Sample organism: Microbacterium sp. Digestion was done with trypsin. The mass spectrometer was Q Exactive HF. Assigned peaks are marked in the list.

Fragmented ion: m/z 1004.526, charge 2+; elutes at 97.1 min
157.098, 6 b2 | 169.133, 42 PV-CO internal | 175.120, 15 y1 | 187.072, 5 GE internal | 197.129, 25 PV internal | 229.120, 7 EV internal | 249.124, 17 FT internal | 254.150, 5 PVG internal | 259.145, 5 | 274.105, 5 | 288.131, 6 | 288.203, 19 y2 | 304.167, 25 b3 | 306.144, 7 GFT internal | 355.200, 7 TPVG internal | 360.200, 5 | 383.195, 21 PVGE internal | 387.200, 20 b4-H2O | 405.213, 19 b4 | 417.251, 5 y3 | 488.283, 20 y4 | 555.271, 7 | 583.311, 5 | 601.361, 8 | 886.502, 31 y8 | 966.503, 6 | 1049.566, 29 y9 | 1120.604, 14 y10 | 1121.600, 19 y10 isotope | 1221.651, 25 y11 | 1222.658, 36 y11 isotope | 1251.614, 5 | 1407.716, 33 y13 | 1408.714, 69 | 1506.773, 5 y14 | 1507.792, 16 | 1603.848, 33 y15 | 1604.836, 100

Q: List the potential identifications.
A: VGFTPVGETAYGEVIAEIR [very high]

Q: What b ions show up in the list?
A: b2, b3 and b4.

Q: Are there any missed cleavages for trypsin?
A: Zero missed sites.

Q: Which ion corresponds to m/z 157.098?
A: The peak at m/z 157.098 is the ion b2, which here means the first 2 residues (VG), charge 1+.